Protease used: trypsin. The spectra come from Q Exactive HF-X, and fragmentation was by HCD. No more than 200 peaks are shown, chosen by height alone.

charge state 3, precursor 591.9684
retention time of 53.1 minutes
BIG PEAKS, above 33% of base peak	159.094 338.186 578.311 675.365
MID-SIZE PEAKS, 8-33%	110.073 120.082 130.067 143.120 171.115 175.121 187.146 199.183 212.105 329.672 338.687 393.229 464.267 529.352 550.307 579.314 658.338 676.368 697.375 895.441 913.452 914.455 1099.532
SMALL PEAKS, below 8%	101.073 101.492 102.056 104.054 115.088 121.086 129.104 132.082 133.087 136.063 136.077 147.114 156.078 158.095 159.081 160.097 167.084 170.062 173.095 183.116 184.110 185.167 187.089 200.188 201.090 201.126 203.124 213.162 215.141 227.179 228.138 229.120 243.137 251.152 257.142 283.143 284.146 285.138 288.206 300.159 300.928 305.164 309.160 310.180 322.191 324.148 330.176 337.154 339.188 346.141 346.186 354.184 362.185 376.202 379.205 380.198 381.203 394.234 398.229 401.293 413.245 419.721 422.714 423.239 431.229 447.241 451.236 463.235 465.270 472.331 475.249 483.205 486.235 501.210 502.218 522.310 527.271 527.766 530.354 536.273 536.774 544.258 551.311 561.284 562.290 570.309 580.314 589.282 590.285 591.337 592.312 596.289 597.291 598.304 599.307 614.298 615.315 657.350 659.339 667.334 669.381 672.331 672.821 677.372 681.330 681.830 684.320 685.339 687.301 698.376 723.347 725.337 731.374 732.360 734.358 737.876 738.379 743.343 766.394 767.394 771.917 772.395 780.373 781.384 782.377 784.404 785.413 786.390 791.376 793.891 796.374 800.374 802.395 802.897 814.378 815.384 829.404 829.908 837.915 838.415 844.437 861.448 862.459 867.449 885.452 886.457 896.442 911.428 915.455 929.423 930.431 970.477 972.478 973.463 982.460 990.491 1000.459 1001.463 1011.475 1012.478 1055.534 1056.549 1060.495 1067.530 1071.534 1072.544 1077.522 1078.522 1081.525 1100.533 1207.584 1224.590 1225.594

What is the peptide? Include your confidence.
VAELHFSEWPNAAFR
Est. probability: 99%

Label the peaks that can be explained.
102.056 immonium E | 110.073 immonium H | 120.082 immonium F | 121.086 immonium F 13C | 143.120 a2 | 158.095 y1-17 | 159.094 immonium W | 160.097 immonium W 13C | 171.115 b2 | 173.095 int(AE-28) | 175.121 y1 | 184.110 int(PN-28) | 201.090 int(AE) | 212.105 int(PN) | 215.141 int(EL-28) | 243.137 int(EL) | 251.152 int(LH) | 257.142 int(HF-28) | 283.143 int(PNA) | 284.146 int(PNA) 13C | 285.138 int(HF) | 300.159 b3 | 305.164 y2-17 | 322.191 y2 | 329.672 y6-17(2+) | 330.176 y6-17(2+) 13C | 338.186 y6(2+) | 338.687 y6(2+) 13C | 339.188 y6(2+) 13C2 | 354.184 int(PNAA) | 362.185 int(ELH-18) | 376.202 y3-17 | 380.198 int(ELH) | 381.203 int(ELH) 13C | 393.229 y3 | 394.234 y3 13C | 413.245 b4 | 422.714 y7-17(2+) | 431.229 y7(2+) | 447.241 y4-17 | 451.236 int(AELH) | 464.267 y4 | 465.270 y4 13C | 522.310 a5 | 527.271 int(ELHF) | 550.307 b5 | 551.311 b5 13C | 561.284 y5-17 | 562.290 y5-17 13C | 578.311 y5 | 579.314 y5 13C | 580.314 y5 13C2 | 658.338 y6-17 | 659.339 y6-17 13C | 669.381 a6 | 672.331 y11-18(2+) | 672.821 y11-17(2+) | 675.365 y6 | 676.368 y6 13C | 677.372 y6 13C2 | 681.330 y11(2+) | 681.830 y11(2+) 13C | 697.375 b6 | 698.376 b6 13C | 737.876 y12(2+) | 738.379 y12(2+) 13C | 766.394 b7-18 | 767.394 b7-18 13C | 784.404 b7 | 785.413 b7 13C | 802.395 y13(2+) | 802.897 y13(2+) 13C | 829.404 y14-17(2+) | 829.908 y14-17(2+) 13C | 837.915 y14(2+) | 838.415 y14(2+) 13C | 861.448 y7 | 862.459 y7 13C | 885.452 a8 | 886.457 a8 13C | 895.441 b8-18 | 896.442 b8-18 13C | 913.452 b8 | 914.455 b8 13C | 915.455 b8 13C2 | 972.478 y8-18 | 973.463 y8-17 | 990.491 y8 | 1060.495 y9-17 | 1071.534 a9 | 1072.544 a9 13C | 1077.522 y9 | 1078.522 y9 13C | 1081.525 b9-18 | 1099.532 b9 | 1100.533 b9 13C | 1224.590 y10 | 1225.594 y10 13C